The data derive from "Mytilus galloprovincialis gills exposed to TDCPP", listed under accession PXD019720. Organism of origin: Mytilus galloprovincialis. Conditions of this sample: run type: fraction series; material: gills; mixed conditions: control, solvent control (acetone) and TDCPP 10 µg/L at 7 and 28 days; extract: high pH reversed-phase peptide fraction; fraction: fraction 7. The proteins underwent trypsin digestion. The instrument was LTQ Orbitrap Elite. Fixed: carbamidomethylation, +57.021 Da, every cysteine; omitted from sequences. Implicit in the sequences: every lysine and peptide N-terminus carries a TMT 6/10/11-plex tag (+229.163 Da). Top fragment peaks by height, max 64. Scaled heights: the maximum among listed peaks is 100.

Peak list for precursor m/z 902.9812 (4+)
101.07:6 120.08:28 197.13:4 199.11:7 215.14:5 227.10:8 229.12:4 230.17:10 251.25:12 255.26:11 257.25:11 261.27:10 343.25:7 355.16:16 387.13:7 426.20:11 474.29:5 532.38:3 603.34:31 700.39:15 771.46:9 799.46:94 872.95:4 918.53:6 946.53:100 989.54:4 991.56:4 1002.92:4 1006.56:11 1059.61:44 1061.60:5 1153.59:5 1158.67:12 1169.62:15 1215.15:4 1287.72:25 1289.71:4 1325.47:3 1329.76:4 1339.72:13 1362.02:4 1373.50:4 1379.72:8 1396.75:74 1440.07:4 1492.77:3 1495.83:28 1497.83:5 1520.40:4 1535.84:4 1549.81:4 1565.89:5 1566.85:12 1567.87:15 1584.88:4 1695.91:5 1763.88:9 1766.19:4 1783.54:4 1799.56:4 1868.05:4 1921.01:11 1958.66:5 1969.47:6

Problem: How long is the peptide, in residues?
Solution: 27 residues.

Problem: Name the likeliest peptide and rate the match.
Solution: IMEPVFLVEIQCPEQAVGGIYSCLNKR
Conf.: 99%

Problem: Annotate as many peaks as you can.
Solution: 532.38 y2, 1006.56 y6, 1169.62 y7, 1339.72 y9, 1396.75 y10, 1495.83 y11, 1566.85 y12, 1921.01 y15, 343.25 b1, 474.29 b2, 603.34 b3, 700.39 b4, 799.46 b5, 946.53 b6, 1059.61 b7, 1158.67 b8, 1287.72 b9, 989.54 y6-17, 1379.72 y10-17, 1549.81 y12-17, 771.46 a5, 918.53 a6, 197.13 int(PV), 199.11 int(EP-28), 227.10 int(EP), 229.12 int(VE), 355.16 int(PEQ), 387.13 int(CPE), 426.20 int(PEQA), 101.07 imm(Q), 120.08 imm(F), 230.17 intact tag, 1567.87 y12 isotope

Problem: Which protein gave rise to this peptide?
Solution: Elongation factor 2 (MGAL_10B026869, A0A8B6EYD8), residues 724 to 750.

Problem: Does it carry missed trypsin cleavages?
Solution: The count is 1, after K26.

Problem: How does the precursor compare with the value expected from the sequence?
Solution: The error is -0.4 ppm, given a calculated m/z of 902.9815.